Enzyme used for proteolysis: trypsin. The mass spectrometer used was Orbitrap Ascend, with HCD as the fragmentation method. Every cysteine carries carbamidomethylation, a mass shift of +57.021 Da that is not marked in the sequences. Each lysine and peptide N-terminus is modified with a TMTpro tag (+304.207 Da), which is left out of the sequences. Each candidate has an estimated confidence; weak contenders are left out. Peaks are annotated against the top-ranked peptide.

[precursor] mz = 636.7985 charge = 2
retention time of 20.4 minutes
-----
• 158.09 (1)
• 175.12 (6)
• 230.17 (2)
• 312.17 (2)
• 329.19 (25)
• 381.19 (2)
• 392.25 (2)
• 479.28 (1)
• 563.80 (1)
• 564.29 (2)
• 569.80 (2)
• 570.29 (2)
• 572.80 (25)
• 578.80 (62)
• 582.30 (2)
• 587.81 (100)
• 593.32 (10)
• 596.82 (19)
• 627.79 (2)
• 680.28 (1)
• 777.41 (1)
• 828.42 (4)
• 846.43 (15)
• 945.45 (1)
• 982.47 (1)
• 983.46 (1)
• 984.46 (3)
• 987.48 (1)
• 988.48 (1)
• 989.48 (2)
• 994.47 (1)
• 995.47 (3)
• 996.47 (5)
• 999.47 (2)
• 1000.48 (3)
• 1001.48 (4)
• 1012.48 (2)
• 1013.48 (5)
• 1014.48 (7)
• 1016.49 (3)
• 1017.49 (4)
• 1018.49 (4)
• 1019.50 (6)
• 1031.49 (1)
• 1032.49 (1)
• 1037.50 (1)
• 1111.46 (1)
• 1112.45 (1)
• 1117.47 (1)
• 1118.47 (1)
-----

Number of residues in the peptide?
It contains 9 residues.

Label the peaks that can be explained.
175.12  y1 +R
329.19  y3 +PG
680.28  y6 +PSS[Phospho]
392.25  b1 +S
479.28  b2 +S
593.32  b3 +N
777.41  b5 +PS
158.09  y1-NH3
312.17  y3-NH3
582.30  y6-H3PO4
846.43  b6-H3PO4
587.81  precursor-H3PO4(2+)
627.79  precursor-H2O(2+)

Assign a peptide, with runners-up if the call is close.
SSNPSS[Phospho]PGR
Estimated confidence: confident

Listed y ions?
y1, y3 and y6.

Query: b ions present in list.
b1, b2, b3 and b5.

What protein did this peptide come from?
Sister chromatid cohesion protein PDS5 homolog B (PDS5B, Q9NTI5), residues 1161 to 1169.

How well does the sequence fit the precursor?
Against the calculated m/z of 636.7989, the error is -0.6 ppm.